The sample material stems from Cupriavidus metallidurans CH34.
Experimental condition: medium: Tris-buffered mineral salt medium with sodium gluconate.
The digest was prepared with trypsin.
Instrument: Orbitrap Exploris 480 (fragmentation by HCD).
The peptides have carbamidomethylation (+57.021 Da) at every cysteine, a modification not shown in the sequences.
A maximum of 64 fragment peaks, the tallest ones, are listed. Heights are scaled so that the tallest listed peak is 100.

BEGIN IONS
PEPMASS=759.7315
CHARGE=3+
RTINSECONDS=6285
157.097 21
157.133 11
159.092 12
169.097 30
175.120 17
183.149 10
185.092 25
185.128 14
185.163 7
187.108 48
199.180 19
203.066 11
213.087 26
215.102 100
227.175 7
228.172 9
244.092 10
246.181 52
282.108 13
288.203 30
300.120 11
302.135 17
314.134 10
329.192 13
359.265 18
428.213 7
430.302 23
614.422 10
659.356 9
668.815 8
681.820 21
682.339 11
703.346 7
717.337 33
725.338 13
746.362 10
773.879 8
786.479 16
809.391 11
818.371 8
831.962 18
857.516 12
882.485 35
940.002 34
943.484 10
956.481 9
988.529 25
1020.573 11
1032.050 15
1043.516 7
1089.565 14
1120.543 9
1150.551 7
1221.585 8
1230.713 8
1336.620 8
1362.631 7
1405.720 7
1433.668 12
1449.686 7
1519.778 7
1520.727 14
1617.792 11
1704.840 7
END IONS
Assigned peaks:
- 246.181: y2 +VK
- 359.265: y3 +I
- 430.302: y4 +A
- 614.422: y6 +AI
- 786.479: y8 +GN[Deamidated]
- 857.516: y9 +A
- 1020.573: y10 +Y
- 1230.713: y12 +PI
- 831.962: y15++ +FER
- 882.485: y16++ +T
- 940.002: y17++ +D
- 988.529: y18++ +P
- 659.356: y18+++
- 1032.050: y19++ +S
- 1089.565: y20++ +D
- 215.102: b2 +VD
- 302.135: b3 +S
- 746.362: b13++
- 228.172: y2-H2O
- 187.108: a2
- 157.097: internal SP-CO
- 157.133: internal AI-CO
- 185.092: internal SP
- 185.128: internal AI
- 203.066: internal DS
- 213.087: internal PD
- 244.092: internal AGN[Deamidated]
- 282.108: internal DSP-H2O
- 300.120: internal DSP
- 314.134: internal PDT
Likeliest peptide: VDSPDTFERPIYAGN[Deamidated]AIAIVK
How sure: secure, 98%
Calculated mass: 2276.1689 Da; Precursor mass error: +1.7 ppm; Bond coverage: 14 of 20; Source protein: Electron transfer flavoprotein subunit alpha (etfA, Q1LQF2); Protein positions: 117-137; Protein's organism: Cupriavidus metallidurans; Precursor neutral mass: 2276.173 Da; Order not fixed by the main ion series: F7-R9, P10-I11, G14-N15, A16-I17, V20-K21